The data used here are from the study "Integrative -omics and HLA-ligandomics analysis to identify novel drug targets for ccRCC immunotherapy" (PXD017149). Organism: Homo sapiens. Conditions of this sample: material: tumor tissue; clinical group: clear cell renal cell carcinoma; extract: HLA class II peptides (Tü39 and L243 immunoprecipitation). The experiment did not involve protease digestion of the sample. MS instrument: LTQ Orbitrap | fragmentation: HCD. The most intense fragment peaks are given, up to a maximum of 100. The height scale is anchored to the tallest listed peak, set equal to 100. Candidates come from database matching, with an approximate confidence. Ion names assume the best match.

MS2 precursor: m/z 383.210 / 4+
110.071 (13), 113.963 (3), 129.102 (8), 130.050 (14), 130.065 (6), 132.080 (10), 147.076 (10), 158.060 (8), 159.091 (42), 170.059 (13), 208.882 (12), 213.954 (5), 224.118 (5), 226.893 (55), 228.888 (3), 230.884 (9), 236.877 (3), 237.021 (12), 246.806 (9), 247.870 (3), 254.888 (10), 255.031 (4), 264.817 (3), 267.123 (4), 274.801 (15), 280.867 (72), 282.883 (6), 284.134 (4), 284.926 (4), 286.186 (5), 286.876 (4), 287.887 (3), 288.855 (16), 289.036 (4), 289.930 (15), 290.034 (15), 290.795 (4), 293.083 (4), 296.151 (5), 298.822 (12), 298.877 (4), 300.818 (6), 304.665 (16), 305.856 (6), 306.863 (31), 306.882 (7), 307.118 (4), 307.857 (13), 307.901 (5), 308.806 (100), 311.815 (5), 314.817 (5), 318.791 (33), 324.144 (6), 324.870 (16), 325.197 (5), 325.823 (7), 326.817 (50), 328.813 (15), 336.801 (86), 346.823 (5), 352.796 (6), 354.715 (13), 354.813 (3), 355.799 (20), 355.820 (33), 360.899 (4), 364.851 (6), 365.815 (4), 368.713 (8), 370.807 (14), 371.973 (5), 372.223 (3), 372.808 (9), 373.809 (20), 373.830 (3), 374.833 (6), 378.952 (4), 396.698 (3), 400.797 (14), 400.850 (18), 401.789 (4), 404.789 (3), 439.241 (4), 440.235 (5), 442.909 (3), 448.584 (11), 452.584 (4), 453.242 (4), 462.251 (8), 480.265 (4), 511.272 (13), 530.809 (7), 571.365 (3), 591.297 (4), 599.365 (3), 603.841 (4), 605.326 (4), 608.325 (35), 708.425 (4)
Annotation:
110.071	immonium H
130.050	y1-NH3
147.076	y1
159.091	immonium W
284.134	y2
296.151	a2
304.665	y5 2+
324.144	b2
378.952	precursor-NH3 4+
396.698	b7-NH3 2+
440.235	y3
448.584	y12 3+
453.242	b8-NH3 2+
511.272	y4
591.297	y5-NH3
603.841	y11 2+
608.325	y5
Peptide: WHKRGGSLPARHQ, probability 99%
Cleavages seen: 7 of 12 | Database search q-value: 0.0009 | Protein's organism: Homo sapiens | Observed mass: 1528.811 Da | Order not shown by the fragments: K3-L8